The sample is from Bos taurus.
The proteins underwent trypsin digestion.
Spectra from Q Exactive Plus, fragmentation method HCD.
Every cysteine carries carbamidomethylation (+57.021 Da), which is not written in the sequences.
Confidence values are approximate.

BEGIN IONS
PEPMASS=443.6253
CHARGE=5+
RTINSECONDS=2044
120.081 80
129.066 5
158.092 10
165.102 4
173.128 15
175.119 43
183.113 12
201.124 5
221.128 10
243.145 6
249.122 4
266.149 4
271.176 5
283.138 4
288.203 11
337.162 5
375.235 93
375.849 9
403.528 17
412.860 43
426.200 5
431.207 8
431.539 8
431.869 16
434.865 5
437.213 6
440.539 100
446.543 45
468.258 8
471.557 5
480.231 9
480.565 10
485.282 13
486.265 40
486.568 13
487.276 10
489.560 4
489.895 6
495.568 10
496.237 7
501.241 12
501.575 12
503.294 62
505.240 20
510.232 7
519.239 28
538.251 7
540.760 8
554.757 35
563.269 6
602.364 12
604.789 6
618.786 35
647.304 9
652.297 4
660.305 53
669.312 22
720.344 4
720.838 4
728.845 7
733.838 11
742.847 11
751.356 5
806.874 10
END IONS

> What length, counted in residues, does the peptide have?
18 amino acid residues.

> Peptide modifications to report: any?
No modification to report.

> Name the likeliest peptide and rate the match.
HFREWGSHAQTFQVQSIR, probability 99%

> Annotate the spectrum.
y1 (175.119) | y2 (288.203) | y3 (375.235) | y4 (503.294) | y5 (602.364) | b8++ (519.239) | b9++ (554.757) | b10++ (618.786) | b10+++ (412.860) | b11++ (669.312) | b11+++ (446.543) | b12++ (742.847) | b12+++ (495.568) | b13++ (806.874) | b13+++ (538.251) | y1-NH3 (158.092) | y2-NH3 (271.176) | y4-H2O (485.282) | y4-NH3 (486.265) | y4-H2O++ (243.145) | b8-H2O++ (510.232) | b11-H2O++ (660.305) | b12-H2O++ (733.838) | int. SI-CO (173.128) | int. SI-H2O (183.113) | int. SI (201.124) | int. TF-CO (221.128) | int. TF (249.122) | int. HAQ (337.162) | int. QTFQ (505.240) | imm. F (120.081)

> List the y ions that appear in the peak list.
y1, y2, y3, y4 and y5.

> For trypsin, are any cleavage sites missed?
Number missed: 1, directly after R3.